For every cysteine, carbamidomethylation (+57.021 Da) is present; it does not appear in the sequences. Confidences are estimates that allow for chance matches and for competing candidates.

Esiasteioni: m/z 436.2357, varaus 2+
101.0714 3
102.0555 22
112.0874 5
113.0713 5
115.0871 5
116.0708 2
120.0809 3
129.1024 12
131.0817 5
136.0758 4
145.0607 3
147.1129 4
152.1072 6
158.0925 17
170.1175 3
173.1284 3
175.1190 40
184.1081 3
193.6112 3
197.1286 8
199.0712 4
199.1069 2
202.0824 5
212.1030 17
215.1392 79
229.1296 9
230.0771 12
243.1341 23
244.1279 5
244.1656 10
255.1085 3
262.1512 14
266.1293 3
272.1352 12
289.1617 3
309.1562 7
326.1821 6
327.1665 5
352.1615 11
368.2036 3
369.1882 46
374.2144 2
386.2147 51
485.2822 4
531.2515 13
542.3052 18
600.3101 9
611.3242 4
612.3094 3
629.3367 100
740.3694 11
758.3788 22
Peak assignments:
629.3367 → y6
215.1392 → a2
386.2147 → y3
369.1882 → y3-NH3
175.1190 → y1
243.1341 → b2
758.3788 → y7
102.0555 → immonium E
542.3052 → y5
158.0925 → y1-NH3
212.1030 → int PN
272.1352 → y2-NH3
740.3694 → y7-H2O
197.1286 → int VP
112.0874 → immonium R-NH3
244.1279 → int SGV
485.2822 → y4
611.3242 → y6-H2O
184.1081 → int PN-CO
612.3094 → y6-NH3
145.0607 → int SG
368.2036 → y3-H2O
289.1617 → y2
Suggested sequence: LESGVPNR
Estimated confidence: confident
Mods: none
Chemical formula: C36H62N12O13
Calculated mass: 870.4559 Da
Intensity explained: 74%
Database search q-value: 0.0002
Observed mass: 870.457 Da

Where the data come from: Sample: Rattus norvegicus. Sample conditions: method: nanoLC-MS/MS, data-dependent acquisition, label-free. Digestion of the proteins employed trypsin.